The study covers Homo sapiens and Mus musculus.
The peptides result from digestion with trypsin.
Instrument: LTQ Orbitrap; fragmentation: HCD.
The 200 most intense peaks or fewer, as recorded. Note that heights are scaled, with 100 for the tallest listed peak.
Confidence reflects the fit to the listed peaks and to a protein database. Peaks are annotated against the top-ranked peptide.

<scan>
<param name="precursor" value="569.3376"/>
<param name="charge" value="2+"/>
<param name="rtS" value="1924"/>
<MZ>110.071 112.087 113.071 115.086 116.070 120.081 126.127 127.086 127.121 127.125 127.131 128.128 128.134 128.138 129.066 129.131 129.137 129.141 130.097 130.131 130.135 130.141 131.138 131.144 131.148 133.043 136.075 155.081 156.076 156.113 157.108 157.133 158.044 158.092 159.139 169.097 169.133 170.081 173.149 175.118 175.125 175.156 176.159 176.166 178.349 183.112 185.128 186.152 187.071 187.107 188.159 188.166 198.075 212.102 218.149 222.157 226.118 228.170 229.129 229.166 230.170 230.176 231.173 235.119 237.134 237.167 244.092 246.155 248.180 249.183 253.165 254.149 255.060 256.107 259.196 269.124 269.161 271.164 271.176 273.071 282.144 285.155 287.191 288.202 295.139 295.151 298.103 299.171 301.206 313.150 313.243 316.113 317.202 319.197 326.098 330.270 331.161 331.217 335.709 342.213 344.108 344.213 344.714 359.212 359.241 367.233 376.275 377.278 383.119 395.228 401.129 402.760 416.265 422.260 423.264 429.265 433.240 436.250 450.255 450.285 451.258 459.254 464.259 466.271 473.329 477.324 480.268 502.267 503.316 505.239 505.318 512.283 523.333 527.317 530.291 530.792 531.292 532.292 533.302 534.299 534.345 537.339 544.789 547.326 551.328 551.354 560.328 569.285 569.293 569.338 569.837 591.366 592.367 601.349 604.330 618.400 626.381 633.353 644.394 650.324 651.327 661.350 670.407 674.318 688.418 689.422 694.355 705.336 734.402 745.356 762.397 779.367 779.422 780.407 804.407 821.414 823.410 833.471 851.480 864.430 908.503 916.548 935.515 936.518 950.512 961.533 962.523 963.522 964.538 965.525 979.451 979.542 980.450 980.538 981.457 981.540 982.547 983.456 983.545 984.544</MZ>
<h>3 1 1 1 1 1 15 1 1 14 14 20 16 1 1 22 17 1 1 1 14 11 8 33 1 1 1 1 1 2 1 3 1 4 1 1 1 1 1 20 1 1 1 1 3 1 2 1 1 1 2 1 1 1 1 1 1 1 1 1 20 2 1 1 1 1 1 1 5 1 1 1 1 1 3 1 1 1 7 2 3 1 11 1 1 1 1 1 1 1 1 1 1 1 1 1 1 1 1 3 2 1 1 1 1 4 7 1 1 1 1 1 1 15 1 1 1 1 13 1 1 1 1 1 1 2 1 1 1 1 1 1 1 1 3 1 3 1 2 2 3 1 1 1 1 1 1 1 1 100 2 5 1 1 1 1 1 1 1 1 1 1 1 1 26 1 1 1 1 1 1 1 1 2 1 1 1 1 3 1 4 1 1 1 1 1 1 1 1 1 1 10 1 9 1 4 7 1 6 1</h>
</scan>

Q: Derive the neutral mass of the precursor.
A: The value is 1136.661 Da, the product of (m/z − 1.00728) and 2.

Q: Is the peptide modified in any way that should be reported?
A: Yes. Present: a TMT 6/10/11-plex tag on the N-terminus and a TMT 6/10/11-plex tag on K7.

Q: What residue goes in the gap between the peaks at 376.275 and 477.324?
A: Gap 101.049: threonine (T), residue mass 101.048.

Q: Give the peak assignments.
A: 126.13 (reporter ion), 127.12 (reporter ion), 127.13 (reporter ion), 127.13 (reporter ion), 128.13 (reporter ion), 128.13 (reporter ion), 128.14 (reporter ion), 129.13 (reporter ion), 129.14 (reporter ion), 129.14 (reporter ion), 130.13 (reporter ion), 130.14 (reporter ion), 130.14 (reporter ion), 131.14 (reporter ion), 131.14 (reporter ion), 131.15 (reporter ion), 136.08 (Y immonium), 212.10 (internal PGG), 230.17 (whole tag), 231.17 (whole tag M+1), 259.20 (a_1), 287.19 (b_1), 313.15 (internal PGGT), 335.71 (y_5-18^2), 344.71 (y_5^2), 376.28 (y_1), 377.28 (y_1 M+1), 422.26 (a_2), 423.26 (a_2 M+1), 450.26 (b_2), 451.26 (b_2 M+1), 477.32 (y_2), 534.35 (y_3), 560.33 (precursor-18^2), 569.34 (precursor^2), 569.84 (precursor^2 M+1), 591.37 (y_4), 592.37 (y_4 M+1), 604.33 (b_4), 633.35 (a_5), 661.35 (b_5), 670.41 (y_5-18), 688.42 (y_5), 689.42 (y_5 M+1), 734.40 (a_6), 762.40 (b_6), 833.47 (y_6-18), 851.48 (y_6)

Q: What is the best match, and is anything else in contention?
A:
1. (tmt)-GYPGGTK(tmt) (prob. 0.99)

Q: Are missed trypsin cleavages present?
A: The peptide contains none.

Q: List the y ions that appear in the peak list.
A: y1, y2, y3, y4, y5 and y6.